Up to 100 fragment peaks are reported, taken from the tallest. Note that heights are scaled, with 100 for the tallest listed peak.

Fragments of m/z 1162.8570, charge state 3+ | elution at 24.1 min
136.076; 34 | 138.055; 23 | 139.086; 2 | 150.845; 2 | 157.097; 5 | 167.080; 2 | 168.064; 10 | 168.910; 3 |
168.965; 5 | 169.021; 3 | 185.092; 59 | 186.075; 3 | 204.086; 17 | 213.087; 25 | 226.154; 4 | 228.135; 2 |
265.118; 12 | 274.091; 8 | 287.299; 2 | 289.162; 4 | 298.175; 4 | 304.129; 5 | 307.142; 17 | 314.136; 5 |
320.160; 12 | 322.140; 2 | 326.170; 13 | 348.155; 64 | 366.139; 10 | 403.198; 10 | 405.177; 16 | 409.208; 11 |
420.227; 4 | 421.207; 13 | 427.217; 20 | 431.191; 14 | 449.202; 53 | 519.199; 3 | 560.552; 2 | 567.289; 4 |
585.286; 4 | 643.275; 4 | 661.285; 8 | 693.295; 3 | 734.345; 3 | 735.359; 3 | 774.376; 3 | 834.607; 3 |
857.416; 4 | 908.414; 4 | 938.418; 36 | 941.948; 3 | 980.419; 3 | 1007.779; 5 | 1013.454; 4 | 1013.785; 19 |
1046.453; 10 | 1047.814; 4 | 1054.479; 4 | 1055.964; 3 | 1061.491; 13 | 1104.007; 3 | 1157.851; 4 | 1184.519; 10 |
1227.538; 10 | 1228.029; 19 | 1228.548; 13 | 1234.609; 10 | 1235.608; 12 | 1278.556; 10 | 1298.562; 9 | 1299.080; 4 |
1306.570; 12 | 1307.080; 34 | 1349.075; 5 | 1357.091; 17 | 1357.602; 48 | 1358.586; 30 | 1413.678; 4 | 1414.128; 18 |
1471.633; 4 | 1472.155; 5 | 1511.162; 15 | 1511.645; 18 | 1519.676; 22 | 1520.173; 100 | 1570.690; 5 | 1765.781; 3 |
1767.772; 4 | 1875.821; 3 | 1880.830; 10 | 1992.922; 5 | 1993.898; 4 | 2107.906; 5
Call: [Delta:H(2)C(2)]-TGYTPDITGTSC[Carbamidomethyl]VDLNEC[Carbamidomethyl]NQAPKPC[Carbamidomethyl]NFIC[Carbamidomethyl]K (90%)
Monoisotopic mass: 3485.5360 Da; Mass error: +3.8 ppm; Explained intensity: 55%; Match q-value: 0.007; Species: Homo sapiens; Neutral mass: 3485.549 Da; Order not fixed by the main ion series: T1-G2, P5-D6, G9-T10, S11-C12, L15-N16, E17-Q20, A21-K23, P24-N26, C29-K30
Peaks accounted for: 307.142 (y2), 420.227 (y3), 567.289 (y4), 938.418 (y7), 1234.609 (y10), 1765.781 (y14), 1992.922 (y16), 2107.906 (y17), 1054.479 (y17^2), 1104.007 (y18^2), 1227.538 (y20^2), 1306.570 (y22^2), 1357.091 (y23^2), 1519.676 (y26^2), 185.092 (b2), 348.155 (b3), 449.202 (b4), 661.285 (b6), 774.376 (b7), 403.198 (y3-NH3), 1511.162 (y26-NH3^2), 167.080 (b2-H2O), 431.191 (b4-H2O), 643.275 (b6-H2O), 857.416 (b8-H2O), 157.097 (a2), 320.160 (a3), 421.207 (a4), 304.129 (int GYT-H2O), 314.136 (int TPD), 322.140 (int GYT), 326.170 (int PDI), 427.217 (int TPDI), 519.199 (int PC[Carbamidomethyl]NF), 585.286 (int PDITGT), 136.076 (imm(Y)), 1228.029 (y20^2 13C), 1235.608 (y10 13C), 1307.080 (y22^2 13C), 1357.602 (y23^2 13C)

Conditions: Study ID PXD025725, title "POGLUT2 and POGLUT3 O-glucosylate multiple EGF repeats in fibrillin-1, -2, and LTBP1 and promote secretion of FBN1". Derived from Homo sapiens. The sample: strain: HEK293T; material: recombinant protein purified from conditioned medium; genotype: POGLUT2 and POGLUT3 double knockout; protein: FBN1 C-terminal fragment. The proteins underwent trypsin digestion. Measured on Q Exactive (HCD).